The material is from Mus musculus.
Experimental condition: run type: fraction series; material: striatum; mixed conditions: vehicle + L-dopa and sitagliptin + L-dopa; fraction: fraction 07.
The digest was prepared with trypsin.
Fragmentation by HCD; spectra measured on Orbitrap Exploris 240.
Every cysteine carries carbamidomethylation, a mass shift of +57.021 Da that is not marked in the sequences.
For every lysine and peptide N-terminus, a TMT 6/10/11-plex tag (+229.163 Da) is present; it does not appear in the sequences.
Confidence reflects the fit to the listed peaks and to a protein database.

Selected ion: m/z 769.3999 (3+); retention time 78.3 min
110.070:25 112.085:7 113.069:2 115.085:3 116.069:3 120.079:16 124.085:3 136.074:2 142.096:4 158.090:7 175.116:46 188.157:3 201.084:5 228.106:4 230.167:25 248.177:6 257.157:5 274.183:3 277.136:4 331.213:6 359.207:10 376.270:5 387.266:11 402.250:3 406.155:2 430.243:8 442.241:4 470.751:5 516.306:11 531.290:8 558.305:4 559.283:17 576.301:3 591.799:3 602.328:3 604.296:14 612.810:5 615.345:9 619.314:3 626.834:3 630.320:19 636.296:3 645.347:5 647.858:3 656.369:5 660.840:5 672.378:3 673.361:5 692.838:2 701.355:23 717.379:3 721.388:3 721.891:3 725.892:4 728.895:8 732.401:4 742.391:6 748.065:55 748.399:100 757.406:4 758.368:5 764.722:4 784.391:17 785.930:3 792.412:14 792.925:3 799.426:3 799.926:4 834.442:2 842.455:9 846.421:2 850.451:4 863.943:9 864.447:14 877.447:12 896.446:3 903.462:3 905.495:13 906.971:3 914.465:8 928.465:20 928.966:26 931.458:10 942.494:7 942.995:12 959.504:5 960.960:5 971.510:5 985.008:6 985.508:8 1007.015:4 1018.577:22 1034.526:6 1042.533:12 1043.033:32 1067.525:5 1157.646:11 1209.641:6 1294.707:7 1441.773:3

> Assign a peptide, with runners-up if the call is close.
EAEAAM[Oxidation]FHRLLFEELVR, probability 99%

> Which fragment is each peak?
748.40: prec-CH4SO+++ iso1
748.07: prec-CH4SO+++
175.12: y1
230.17: whole tag
110.07: immonium H
701.36: b5
1018.58: y8
630.32: b4
784.39: b6-CH4SO
559.28: b3
120.08: immonium F
792.41: y6
905.50: y7
1157.65: y9-NH3
516.31: y4
387.27: y3
359.21: b1
931.46: b7-CH4SO
531.29: a3
430.24: b2
112.09: immonium R-NH3
158.09: y1-NH3
1294.71: y10-NH3
331.21: a1
257.16: y2-NH3
656.37: y10++
645.35: y5
673.36: a5
721.89: y11-NH3++ iso1
647.86: y10-NH3++
721.39: y11-NH3++
602.33: a4
274.18: y2
636.30: b9-NH3++
1441.77: y11-NH3
402.25: a2
692.84: b10-NH3++
406.16: internal FEE